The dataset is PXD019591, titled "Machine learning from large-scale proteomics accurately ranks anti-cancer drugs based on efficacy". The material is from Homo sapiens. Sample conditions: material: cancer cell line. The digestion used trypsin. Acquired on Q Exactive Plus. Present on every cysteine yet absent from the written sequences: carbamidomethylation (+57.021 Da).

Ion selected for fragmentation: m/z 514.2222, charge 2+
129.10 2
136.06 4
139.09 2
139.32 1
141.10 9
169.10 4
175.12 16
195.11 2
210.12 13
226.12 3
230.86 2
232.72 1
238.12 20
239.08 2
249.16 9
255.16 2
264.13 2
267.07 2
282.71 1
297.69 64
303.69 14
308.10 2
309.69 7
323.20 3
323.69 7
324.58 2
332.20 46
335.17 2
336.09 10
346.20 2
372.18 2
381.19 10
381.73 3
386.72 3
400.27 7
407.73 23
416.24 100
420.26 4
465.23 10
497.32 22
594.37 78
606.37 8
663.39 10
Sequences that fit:
1. S[Phospho]VS[Phospho]PPPKR, 99%
Calculated monoisotopic mass: 1026.4301 Da
From protein: Serine/arginine-rich splicing factor 6 (SRSF6, Q13247)
Position in protein: 314-321
Taxon: Homo sapiens
Residues whose order the peaks leave open: S1-V2, P6-K7
Fragment assignments: 175.12 y1 +R, 400.27 y3 +PK, 497.32 y4 +P, 249.16 y4++, 594.37 y5 +P, 297.69 y5++, 381.19 y6++ +S[Phospho], 267.07 b2 +S[Phospho]V, 663.39 y6-H3PO4, 332.20 y6-H3PO4++, 372.18 y6-H2O++, 381.73 y7-H3PO4++, 169.10 b2-H3PO4, 336.09 b3-H3PO4, 239.08 a2, 465.23 precursor-H3PO4++, 195.11 int PP, 420.26 int PPPK